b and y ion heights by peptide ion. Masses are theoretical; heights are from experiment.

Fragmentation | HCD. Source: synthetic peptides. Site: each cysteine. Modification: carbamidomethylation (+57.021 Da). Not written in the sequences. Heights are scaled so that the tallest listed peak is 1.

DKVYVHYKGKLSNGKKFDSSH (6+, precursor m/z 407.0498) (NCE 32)
pic 848.444 intensité 0.030 <y15++>
pic 720.331 intensité 0.080 <y6>
pic 703.381 intensité 0.040 <b18+++>
pic 702.865 intensité 0.050 <y13++>
pic 644.674 intensité 0.030 <y17+++>
pic 611.652 intensité 0.050 <y16+++>
pic 610.307 intensité 0.040 <y11++>
pic 605.329 intensité 0.030 <b5>
pic 592.236 intensité 0.180 <y5>
pic 565.965 intensité 0.070 <y15+++>
pic 553.765 intensité 0.120 <y10++>
pic 511.611 intensité 0.020 <y14+++>
pic 510.249 intensité 0.030 <y9++>
pic 506.261 intensité 0.080 <b4>
pic 468.913 intensité 0.030 <y13+++>
pic 453.227 intensité 0.060 <y8++>
pic 445.168 intensité 0.140 <y4>
pic 424.717 intensité 0.050 <y7++>
pic 407.207 intensité 0.070 <y11+++>
pic 360.669 intensité 0.040 <y6++>
pic 343.198 intensité 0.100 <b3>
pic 330.141 intensité 0.160 <y3>
pic 302.489 intensité 0.060 <b7+++>
pic 244.129 intensité 0.130 <b2>
pic 243.109 intensité 0.120 <y2>
pic 156.077 intensité 1.000 <y1>

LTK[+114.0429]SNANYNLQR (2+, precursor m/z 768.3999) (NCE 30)
pic 1321.661 intensité 0.130 <y10>
pic 1079.523 intensité 1.000 <y9>
pic 992.491 intensité 0.380 <y8>
pic 878.448 intensité 0.250 <y7>
pic 843.432 intensité 0.040 <b7>
pic 807.411 intensité 0.270 <y6>
pic 711.858 intensité 0.400 <y11++>
pic 693.368 intensité 0.160 <y5>
pic 661.334 intensité 0.370 <y10++>
pic 544.309 intensité 0.040 <b4>
pic 530.305 intensité 0.170 <y4>
pic 457.277 intensité 0.140 <b3>
pic 416.262 intensité 0.090 <y3>
pic 303.178 intensité 0.110 <y2>
pic 215.139 intensité 0.040 <b2>
pic 175.119 intensité 0.120 <y1>

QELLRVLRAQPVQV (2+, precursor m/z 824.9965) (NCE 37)
pic 1165.716 intensité 0.133 <y10>
pic 1079.668 intensité 0.093 <b9>
pic 1009.615 intensité 0.533 <y9>
pic 910.547 intensité 0.333 <y8>
pic 852.530 intensité 0.173 <b7>
pic 797.463 intensité 0.147 <y7>
pic 766.457 intensité 0.707 <b13++>
pic 760.967 intensité 0.067 <y13++>
pic 702.428 intensité 0.267 <b12++>
pic 696.446 intensité 1.000 <y12++>
pic 652.893 intensité 0.120 <b11++>
pic 640.378 intensité 0.240 <b5>
pic 639.904 intensité 0.120 <y11++>
pic 604.367 intensité 0.453 <b10++>
pic 583.362 intensité 0.067 <y10++>
pic 540.338 intensité 0.307 <b9++>
pic 505.311 intensité 0.080 <y9++>
pic 504.819 intensité 0.280 <b8++>
pic 484.277 intensité 0.067 <b4>
pic 442.266 intensité 0.547 <y4>
pic 371.193 intensité 0.400 <b3>
pic 345.213 intensité 0.053 <y3>
pic 258.108 intensité 0.800 <b2>
pic 246.145 intensité 0.560 <y2>

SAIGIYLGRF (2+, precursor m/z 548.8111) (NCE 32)
pic 938.546 intensité 0.150 <y8>
pic 825.462 intensité 1.000 <y7>
pic 768.440 intensité 0.150 <y6>
pic 655.356 intensité 0.640 <y5>
pic 492.293 intensité 0.160 <y4>
pic 442.266 intensité 0.020 <b5>
pic 379.209 intensité 0.120 <y3>
pic 329.182 intensité 0.160 <b4>
pic 322.187 intensité 0.010 <y2>
pic 272.160 intensité 0.060 <b3>
pic 166.086 intensité 0.010 <y1>
pic 159.076 intensité 0.110 <b2>

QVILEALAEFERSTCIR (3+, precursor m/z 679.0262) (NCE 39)
pic 1268.605 intensité 0.020 <y10>
pic 1068.526 intensité 0.020 <y8>
pic 954.006 intensité 0.050 <y16++>
pic 904.472 intensité 1.000 <y15++>
pic 847.930 intensité 0.910 <y14++>
pic 792.414 intensité 0.040 <y6>
pic 791.388 intensité 0.840 <y13++>
pic 726.867 intensité 0.830 <y12++>
pic 691.348 intensité 0.260 <y11++>
pic 636.313 intensité 0.140 <y5>
pic 634.806 intensité 0.220 <y10++>
pic 599.288 intensité 0.070 <y9++>
pic 549.281 intensité 0.040 <y4>
pic 534.766 intensité 0.220 <y8++>
pic 461.232 intensité 0.030 <y7++>
pic 448.234 intensité 0.040 <y3>
pic 396.711 intensité 0.150 <y6++>
pic 341.218 intensité 0.090 <b3>
pic 288.203 intensité 0.040 <y2>
pic 228.134 intensité 0.290 <b2>
pic 175.119 intensité 0.390 <y1>

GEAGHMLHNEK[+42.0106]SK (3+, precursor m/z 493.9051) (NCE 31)
pic 1028.519 intensité 0.110 <y8>
pic 897.479 intensité 0.130 <y7>
pic 784.395 intensité 0.160 <y6>
pic 696.313 intensité 0.040 <b7>
pic 647.336 intensité 1.000 <y5>
pic 623.785 intensité 0.020 <b11++>
pic 611.803 intensité 0.340 <y10++>
pic 583.293 intensité 0.200 <y9++>
pic 538.733 intensité 0.020 <b10++>
pic 533.293 intensité 0.070 <y4>
pic 514.763 intensité 0.110 <y8++>
pic 474.211 intensité 0.030 <b9++>
pic 452.189 intensité 0.020 <b5>
pic 449.243 intensité 0.040 <y7++>
pic 417.190 intensité 0.050 <b8++>
pic 404.250 intensité 0.070 <y3>
pic 392.701 intensité 0.110 <y6++>
pic 258.108 intensité 0.040 <b3>
pic 234.145 intensité 0.070 <y2>
pic 187.071 intensité 0.410 <b2>
pic 147.113 intensité 0.040 <y1>

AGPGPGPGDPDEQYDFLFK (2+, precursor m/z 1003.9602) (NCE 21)
pic 1781.802 intensité 0.020 <y16>
pic 1724.780 intensité 0.020 <y15>
pic 1713.739 intensité 0.030 <b17>
pic 1627.728 intensité 0.020 <y14>
pic 1600.655 intensité 0.020 <b16>
pic 1570.706 intensité 0.090 <y13>
pic 1453.587 intensité 0.040 <b15>
pic 1416.632 intensité 0.010 <y11>
pic 1338.560 intensité 0.010 <b14>
pic 1301.605 intensité 0.280 <y10>
pic 1175.496 intensité 0.020 <b13>
pic 1089.525 intensité 0.040 <y8>
pic 1047.438 intensité 0.020 <b12>
pic 968.442 intensité 0.090 <y18++>
pic 960.483 intensité 0.020 <y7>
pic 939.931 intensité 1.000 <y17++>
pic 918.395 intensité 0.030 <b11>
pic 891.404 intensité 0.020 <y16++>
pic 862.894 intensité 0.410 <y15++>
pic 832.424 intensité 0.030 <y6>
pic 785.857 intensité 0.010 <y13++>
pic 706.315 intensité 0.310 <b9>
pic 669.361 intensité 0.030 <y5>
pic 591.289 intensité 0.020 <b8>
pic 554.334 intensité 0.090 <y4>
pic 534.267 intensité 0.010 <b7>
pic 437.214 intensité 0.130 <b6>
pic 407.265 intensité 0.040 <y3>
pic 380.193 intensité 0.030 <b5>
pic 294.181 intensité 0.090 <y2>
pic 283.140 intensité 0.050 <b4>
pic 147.113 intensité 0.030 <y1>

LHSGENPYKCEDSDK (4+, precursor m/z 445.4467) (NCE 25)
pic 1044.430 intensité 0.030 <y8>
pic 881.367 intensité 0.060 <y7>
pic 753.272 intensité 0.090 <y6>
pic 638.289 intensité 0.160 <b6>
pic 628.267 intensité 0.030 <y10++>
pic 571.245 intensité 1.000 <y9++>
pic 524.246 intensité 0.290 <b5>
pic 522.719 intensité 0.270 <y8++>
pic 464.199 intensité 0.070 <y4>
pic 441.187 intensité 0.240 <y7++>
pic 419.180 intensité 0.010 <y10+++>
pic 395.204 intensité 0.070 <b4>
pic 381.166 intensité 0.750 <y9+++>
pic 349.172 intensité 0.100 <y3>
pic 338.182 intensité 0.030 <b3>
pic 319.648 intensité 0.040 <b6++>
pic 262.627 intensité 0.060 <b5++>
pic 262.140 intensité 0.020 <y2>
pic 251.150 intensité 0.160 <b2>
pic 147.113 intensité 0.040 <y1>